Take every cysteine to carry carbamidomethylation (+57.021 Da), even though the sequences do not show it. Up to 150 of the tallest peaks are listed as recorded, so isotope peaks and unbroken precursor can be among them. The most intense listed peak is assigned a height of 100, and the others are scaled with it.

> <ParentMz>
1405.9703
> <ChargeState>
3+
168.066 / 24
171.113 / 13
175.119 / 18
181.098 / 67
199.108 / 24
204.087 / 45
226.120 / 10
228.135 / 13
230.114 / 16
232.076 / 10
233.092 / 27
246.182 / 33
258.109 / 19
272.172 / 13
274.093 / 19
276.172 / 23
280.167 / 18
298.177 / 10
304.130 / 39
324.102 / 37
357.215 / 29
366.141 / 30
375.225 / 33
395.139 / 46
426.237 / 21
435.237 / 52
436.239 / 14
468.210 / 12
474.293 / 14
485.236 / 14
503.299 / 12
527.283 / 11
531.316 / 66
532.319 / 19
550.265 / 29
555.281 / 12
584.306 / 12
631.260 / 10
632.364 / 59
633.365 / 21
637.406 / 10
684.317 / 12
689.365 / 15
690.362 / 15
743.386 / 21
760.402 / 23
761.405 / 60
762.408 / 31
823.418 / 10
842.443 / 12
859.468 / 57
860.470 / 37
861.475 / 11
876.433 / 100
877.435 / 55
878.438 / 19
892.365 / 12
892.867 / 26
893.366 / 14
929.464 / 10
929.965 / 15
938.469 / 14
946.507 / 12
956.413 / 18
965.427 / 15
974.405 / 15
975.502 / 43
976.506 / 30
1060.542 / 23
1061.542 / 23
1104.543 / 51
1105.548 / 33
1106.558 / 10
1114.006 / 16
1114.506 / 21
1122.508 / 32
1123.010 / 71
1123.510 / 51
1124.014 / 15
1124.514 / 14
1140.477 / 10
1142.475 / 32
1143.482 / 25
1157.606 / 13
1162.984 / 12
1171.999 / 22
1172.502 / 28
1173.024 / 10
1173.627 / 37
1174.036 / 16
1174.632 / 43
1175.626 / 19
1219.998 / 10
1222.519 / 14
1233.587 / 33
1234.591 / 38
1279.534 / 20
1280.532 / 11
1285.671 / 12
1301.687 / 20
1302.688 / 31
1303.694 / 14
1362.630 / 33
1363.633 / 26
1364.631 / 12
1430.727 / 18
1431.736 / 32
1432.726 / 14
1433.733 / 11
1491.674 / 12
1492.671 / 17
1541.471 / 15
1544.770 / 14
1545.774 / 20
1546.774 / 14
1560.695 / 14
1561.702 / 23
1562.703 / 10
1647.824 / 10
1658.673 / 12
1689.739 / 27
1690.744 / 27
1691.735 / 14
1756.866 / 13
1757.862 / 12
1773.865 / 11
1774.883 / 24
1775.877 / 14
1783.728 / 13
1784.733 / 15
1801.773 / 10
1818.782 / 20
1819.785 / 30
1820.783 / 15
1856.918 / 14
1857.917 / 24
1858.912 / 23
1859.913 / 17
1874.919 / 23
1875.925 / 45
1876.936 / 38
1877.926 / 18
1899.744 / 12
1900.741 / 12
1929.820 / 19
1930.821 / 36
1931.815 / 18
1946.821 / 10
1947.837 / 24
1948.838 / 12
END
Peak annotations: 876.43: y8 | 1123.01: y20-H3PO4²⁺ 13C | 181.10: TP-H2O internal | 531.32: y5 | 761.41: y7 | 632.36: y6 | 859.47: b8 | 877.44: y8 13C | 1104.54: y10 | 1123.51: y20-H3PO4²⁺ 13C2 | 1875.93: b17 13C | 975.50: y9 | 1174.63: b11 13C | 1876.94: b17 13C2 | 1234.59: y11 13C | 1173.63: b11 | 860.47: b8 13C | 246.18: y2 | 1362.63: y12 | 1233.59: y11 | 1105.55: y10 13C | 1122.51: y20-H3PO4²⁺ | 762.41: y7 13C | 1302.69: b12 13C | 976.51: y9 13C | 1819.79: y32-H2O²⁺ | 357.22: y3-H2O | 1690.74: y15-H3PO4 13C | 1689.74: y15-H3PO4 | 1363.63: y12 13C | 1857.92: b17-NH3 | 199.11: TP internal | 1060.54: b10 | 1061.54: b10 13C | 276.17: b2 | 1561.70: y14-H3PO4 13C | 760.40: b7 | 1858.91: b17-NH3 13C | 1874.92: b17 | 633.37: y6 13C | 426.24: PTVQ internal | 1545.77: b14 13C | 1818.78: y16-H3PO4 | 1301.69: b12 | 258.11: QE internal | 1175.63: b11 13C2 | 878.44: y8 13C2 | 532.32: y5 13C | 280.17: PTV-H2O internal | 1430.73: b13 | 1877.93: b17 13C3 | 1859.91: b17-NH3 13C2 | 1492.67: y13 13C | 230.11: TQ internal | 689.37: b6 | 1124.01: y20-H3PO4²⁺ 13C3 | 1303.69: b12 13C2 | 1560.70: y14-H3PO4 | 485.24: NIQE internal | 474.29: y4 | 1691.74: y15-H3PO4 13C2 | 1546.77: b14 13C2 | 1856.92: b17-H2O | 1544.77: b14 | 228.14: VQ internal | 1756.87: b16-NH3 | 171.11: AV internal | 1162.98: y20-NH3²⁺ | 1658.67: y14 | 503.30: b4 | 1757.86: b16-NH3 13C | 1900.74: y16-NH3 13C | 1899.74: y16-NH3 | 555.28: PTVQE internal | 842.44: b8-NH3 | 684.32: PTVQEE internal | 1491.67: y13 | 1364.63: y12 13C2 | 946.51: b9 | 861.48: b8 13C2 | 1106.56: y10 13C2 | 1173.02: y21-H3PO4²⁺ | 1562.70: y14-H3PO4 13C2 | 298.18: PTV internal | 823.42: b15²⁺
First choice: FKVQGEAVSNIQENTQTPTVQEES(+79.97)EEEEVDETGVEVK
P(correct): 0.95
Close rivals: none found
Elemental formula: C173H276N45O75P
Calculated monoisotopic mass: 4214.8904 Da
Precursor mass error: -0.3 ppm
Share of listed intensity explained: 64%
Cleavages seen: 25 of 36
Precursor neutral mass: 4214.889 Da
Order not fixed by the main ion series: F1-K2, V3-Q4, G5-E6, Q16-T17, P18-E23, V34-E35, V36-K37

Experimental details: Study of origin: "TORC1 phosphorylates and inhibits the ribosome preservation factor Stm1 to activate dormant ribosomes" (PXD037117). Species listed for the study: Saccharomyces cerevisiae and Homo sapiens. Sample details: extract: phosphopeptides (Fe(III)-IMAC enrichment). The peptides were measured on Orbitrap Fusion Lumos.